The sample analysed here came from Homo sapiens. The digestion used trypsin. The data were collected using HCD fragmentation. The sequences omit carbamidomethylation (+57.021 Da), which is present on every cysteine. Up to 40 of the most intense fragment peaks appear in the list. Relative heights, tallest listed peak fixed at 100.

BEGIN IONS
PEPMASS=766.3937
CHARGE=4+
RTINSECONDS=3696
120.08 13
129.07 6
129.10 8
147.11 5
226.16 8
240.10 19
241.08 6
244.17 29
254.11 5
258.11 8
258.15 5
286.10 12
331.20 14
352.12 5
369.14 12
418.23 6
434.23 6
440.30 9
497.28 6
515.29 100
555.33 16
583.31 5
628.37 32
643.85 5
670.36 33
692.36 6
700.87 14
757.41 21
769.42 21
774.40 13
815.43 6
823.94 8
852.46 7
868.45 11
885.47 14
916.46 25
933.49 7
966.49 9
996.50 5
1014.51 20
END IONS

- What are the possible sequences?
  #1 RGIIDDVM[Oxidation]KELNFVTDSVEQELPSSPK, 99%

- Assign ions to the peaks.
  - 120.08: immonium F
- 129.10: y1-H2O+
- 147.11: y1+
- 226.16: y2-H2O+
- 240.10: int(EQ-H2O)
- 244.17: y2+
- 258.11: int(EQ)
- 258.15: y5++
- 331.20: y3+
- 418.23: y4+
- 434.23: y8-H2O++
- 440.30: b4+
- 497.28: y5-H2O+
- 515.29: y5+
- 555.33: b5+
- 583.31: b15+++
- 628.37: y6+
- 643.85: b11++
- 670.36: b6+
- 692.36: b12-NH3++
- 700.87: b12++
- 757.41: y7+
- 769.42: b7+
- 774.40: b13++
- 815.43: b14-NH3++
- 823.94: b14++
- 852.46: b8-CH4SO+
- 868.45: y8-NH3+
- 885.47: y8+
- 916.46: b8+
- 966.49: b17-H2O++
- 996.50: y9-H2O+
- 1014.51: y9+

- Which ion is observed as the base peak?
  m/z 515.29 is assigned as y5+, that is, the last 5 residues (PSSPK), charge 1+.

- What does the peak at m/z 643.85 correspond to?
  m/z 643.85 is assigned as b11++, that is, the first 11 residues (RGIIDDVMKEL), charge 2+.

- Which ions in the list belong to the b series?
  b4, b5, b6, b7, b8, b11, b12, b13, b14 and b15.